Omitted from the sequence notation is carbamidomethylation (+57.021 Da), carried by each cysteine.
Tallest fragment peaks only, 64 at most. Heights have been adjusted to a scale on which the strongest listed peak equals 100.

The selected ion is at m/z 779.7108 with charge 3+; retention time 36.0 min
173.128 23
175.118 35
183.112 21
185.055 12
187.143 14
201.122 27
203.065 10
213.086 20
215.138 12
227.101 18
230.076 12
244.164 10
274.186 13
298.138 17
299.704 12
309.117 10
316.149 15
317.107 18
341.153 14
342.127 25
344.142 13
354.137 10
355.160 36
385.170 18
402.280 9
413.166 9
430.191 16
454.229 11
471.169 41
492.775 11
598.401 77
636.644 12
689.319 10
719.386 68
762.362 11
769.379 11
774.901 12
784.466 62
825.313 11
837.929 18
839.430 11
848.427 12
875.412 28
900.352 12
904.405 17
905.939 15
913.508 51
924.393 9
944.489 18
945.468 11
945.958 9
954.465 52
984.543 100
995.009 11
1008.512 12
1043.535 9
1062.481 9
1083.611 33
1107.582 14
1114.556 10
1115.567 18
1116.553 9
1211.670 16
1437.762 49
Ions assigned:
- y1+ +R, 175.12
- y2+ +V, 274.19
- y3+ +K, 402.28
- y5+ +PV, 598.40
- y5++, 299.70
- y7+ +GE, 784.47
- y8+ +E, 913.51
- y9+ +A, 984.54
- y9++, 492.78
- y10+ +V, 1083.61
- y11+ +Q, 1211.67
- y13+ +PE, 1437.76
- y13++, 719.39
- y15++ +EE, 848.43
- y16++ +D, 905.94
- y17++ +P, 954.47
- b2+ +LS, 201.12
- b3+ +D, 316.15
- b4+ +N, 430.19
- b8+, 900.35
- y14-H2O++, 774.90
- y15-H2O++, 839.43
- y17-H2O++, 945.47
- y17-NH3++, 945.96
- b2-H2O+, 183.11
- b3-H2O+, 298.14
- b4-NH3+, 413.17
- a2+, 173.13
- int(SD-H2O), 185.06
- int(SD), 203.07
- int(PD), 213.09
- int(EP), 227.10
- int(DN), 230.08
- int(SDN), 317.11
- int(PDE), 342.13
- int(PEQ), 355.16
- int(PEQV), 454.23
- int(PDEE), 471.17
Candidate sequences: {"LSDNPDEEPEQVAEGEPVKVR": "99%"}
Mods: none; Formula: C98H157N27O39; Calculated monoisotopic mass: 2336.1132 Da; Share of listed intensity explained: 75%; Bonds covered: 15 of 20; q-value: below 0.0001; From protein: Gelsolin-like domain-containing protein (PTTT1_LOCUS46914, A0A8J9TCT6); Protein positions: 142-162; Organism: Phaeodactylum tricornutum; Precursor neutral mass: 2336.111 Da; Stretches of unproven order: L1-S2, P9-E10, G15-E16, P17-V18

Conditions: The analysed material came from Phaeodactylum tricornutum. The peptides come from proteins digested with trypsin. The mass spectrometer was Q Exactive Plus.